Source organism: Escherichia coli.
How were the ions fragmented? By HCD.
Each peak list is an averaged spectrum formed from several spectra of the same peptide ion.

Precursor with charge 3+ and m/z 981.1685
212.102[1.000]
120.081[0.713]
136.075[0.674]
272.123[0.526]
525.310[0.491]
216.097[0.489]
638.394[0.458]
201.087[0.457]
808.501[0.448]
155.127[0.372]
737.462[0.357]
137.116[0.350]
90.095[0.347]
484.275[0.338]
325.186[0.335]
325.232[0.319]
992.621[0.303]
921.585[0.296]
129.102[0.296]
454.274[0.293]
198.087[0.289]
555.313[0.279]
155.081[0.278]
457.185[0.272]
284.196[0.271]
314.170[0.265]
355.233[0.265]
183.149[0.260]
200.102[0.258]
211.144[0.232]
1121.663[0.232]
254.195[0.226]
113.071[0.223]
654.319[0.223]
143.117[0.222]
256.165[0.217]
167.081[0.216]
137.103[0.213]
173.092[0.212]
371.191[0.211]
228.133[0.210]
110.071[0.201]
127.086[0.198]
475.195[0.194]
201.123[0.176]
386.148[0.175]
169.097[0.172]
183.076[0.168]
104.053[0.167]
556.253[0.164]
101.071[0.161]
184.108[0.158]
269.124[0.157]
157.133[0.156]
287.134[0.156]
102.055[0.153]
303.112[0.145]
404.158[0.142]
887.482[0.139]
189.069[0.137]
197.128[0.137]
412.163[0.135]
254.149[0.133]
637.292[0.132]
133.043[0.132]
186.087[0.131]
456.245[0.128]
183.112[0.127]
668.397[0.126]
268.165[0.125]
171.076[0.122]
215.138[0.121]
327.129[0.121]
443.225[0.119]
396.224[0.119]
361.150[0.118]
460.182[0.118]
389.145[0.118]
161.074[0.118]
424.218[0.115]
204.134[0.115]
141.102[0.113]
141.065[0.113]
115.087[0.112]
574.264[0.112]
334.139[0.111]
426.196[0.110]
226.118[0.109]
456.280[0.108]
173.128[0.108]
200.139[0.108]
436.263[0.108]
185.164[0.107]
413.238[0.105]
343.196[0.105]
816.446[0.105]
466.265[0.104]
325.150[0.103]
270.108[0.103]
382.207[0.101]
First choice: AQASTHGIGKFADVAC[Methylthio]AGPLLAAELDALGK
Reliability: 55%
Assigned peaks:
immonium Q: 101.071
immonium E: 102.055
immonium H: 110.071
immonium F: 120.081
y1-H2O: 129.102
b2-NH3: 183.076
b2: 200.102
y2: 204.134
y8: 816.446
y9: 887.482